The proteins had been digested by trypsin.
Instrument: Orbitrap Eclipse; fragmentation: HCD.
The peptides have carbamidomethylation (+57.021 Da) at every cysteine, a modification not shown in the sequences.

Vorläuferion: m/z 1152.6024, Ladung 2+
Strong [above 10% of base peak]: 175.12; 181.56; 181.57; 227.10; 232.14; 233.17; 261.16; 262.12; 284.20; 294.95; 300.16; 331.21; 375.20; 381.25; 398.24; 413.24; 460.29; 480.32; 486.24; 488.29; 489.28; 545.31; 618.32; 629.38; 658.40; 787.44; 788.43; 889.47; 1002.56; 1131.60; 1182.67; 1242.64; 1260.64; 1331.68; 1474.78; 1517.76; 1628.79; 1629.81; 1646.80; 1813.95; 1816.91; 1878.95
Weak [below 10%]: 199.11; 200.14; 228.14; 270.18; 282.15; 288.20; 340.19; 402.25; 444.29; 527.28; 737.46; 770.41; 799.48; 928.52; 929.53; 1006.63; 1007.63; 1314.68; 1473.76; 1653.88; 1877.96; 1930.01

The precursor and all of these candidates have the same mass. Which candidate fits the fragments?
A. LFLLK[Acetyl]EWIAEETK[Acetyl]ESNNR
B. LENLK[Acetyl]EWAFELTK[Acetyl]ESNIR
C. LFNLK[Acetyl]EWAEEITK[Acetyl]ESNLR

LFNLK[Acetyl]EWAEEITK[Acetyl]ESNLR, candidate C.

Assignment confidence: 0.90
Labelled peaks:
175.12,y1
200.14,internal NL-CO
228.14,internal NL
233.17,a2
261.16,b2
262.12,internal FN
282.15,internal K[Acetyl]E-H2O
284.20,internal LK[Acetyl]
288.20,y2
300.16,internal K[Acetyl]E
375.20,b3
398.24,internal NLK[Acetyl]
402.25,y3
413.24,internal LK[Acetyl]E
460.29,a4
486.24,internal K[Acetyl]EW
488.29,b4
489.28,y4
527.28,internal NLK[Acetyl]E
545.31,internal FNLK[Acetyl]
618.32,y5
658.40,b5
770.41,b6-NH3
787.44,b6
788.43,y6
889.47,y7
1002.56,y8
1131.60,y9
1242.64,y10-H2O
1260.64,y10
1331.68,y11
1517.76,y12
1628.79,y13-H2O
1646.80,y13
1816.91,y14
1930.01,y15